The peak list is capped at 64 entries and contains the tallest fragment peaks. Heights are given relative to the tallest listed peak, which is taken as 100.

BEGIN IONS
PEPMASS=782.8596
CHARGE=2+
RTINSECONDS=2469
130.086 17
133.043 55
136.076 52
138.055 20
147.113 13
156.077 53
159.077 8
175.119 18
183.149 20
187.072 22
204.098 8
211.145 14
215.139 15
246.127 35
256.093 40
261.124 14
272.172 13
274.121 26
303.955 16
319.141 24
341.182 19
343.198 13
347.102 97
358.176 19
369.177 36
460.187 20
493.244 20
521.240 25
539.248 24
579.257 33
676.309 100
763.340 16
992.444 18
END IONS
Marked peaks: C(cam) immonium 133.043, Y immonium 136.076, y(1) 156.077, a(2) 159.077, b(2) 187.072, int(IT) 215.139, int(C[+57.0215]L-CO) 246.127, int(PY) 261.124, int(C[+57.0215]L) 274.121, y(2) 319.141, int(ITQ) 343.198, b(3) 347.102, int(PPY) 358.176, b(4) 460.187, int(PPYY) 521.240, y(4) 579.257, y(5) 676.309, y(6) 763.340, y(8) 992.444
Interpretation: GEC[+57.0215]LITQSPPYYH
Confidence: 99%
Other possibilities: none in contention
Modified residues: carbamidomethylation on C3
Formula: C70H101N17O22S
Mass error: +1.2 ppm
From protein: Hyaluronan binding protein 2 (HABP2, F6VZ73)
Position in protein: 95-107
Species: Equus caballus
Peptide ends: one end was not made by the enzyme
Residues whose order the peaks leave open: G1-E2, T6-Q7, P10-Y11

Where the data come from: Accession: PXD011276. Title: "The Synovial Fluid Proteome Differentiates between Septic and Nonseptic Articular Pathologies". The biological source of the sample is Equus caballus. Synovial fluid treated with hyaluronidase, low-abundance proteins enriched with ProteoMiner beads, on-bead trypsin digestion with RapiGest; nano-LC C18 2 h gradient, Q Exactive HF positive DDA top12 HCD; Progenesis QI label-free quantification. The sample: material: synovial fluid; health: osteochondrosis; extract: ProteoMiner low-abundance protein enrichment, on-bead tryptic digest. The proteins underwent trypsin digestion.